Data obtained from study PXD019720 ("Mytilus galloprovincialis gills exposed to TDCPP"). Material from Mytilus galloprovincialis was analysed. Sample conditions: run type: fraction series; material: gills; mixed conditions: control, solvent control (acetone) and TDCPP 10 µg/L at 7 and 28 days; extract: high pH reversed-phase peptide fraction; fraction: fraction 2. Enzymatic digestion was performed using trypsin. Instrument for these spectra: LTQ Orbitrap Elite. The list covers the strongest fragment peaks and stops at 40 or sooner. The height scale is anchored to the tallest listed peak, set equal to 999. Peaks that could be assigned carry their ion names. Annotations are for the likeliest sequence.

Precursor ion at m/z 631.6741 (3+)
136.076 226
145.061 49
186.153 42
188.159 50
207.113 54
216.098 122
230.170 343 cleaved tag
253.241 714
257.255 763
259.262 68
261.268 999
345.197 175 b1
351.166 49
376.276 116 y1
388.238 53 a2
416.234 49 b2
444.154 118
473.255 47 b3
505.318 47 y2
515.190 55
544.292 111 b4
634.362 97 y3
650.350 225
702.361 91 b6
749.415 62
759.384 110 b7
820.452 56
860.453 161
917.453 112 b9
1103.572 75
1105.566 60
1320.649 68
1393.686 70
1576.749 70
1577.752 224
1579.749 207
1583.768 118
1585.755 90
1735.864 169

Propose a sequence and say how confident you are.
{"(tmt)-DAGASAGTGVSREEK(tmt)": "99%"}

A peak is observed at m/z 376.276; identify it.
m/z: 376.276 | Ion: y1 | Description: the last residue (K), charge 1+

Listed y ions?
y1, y2 and y3.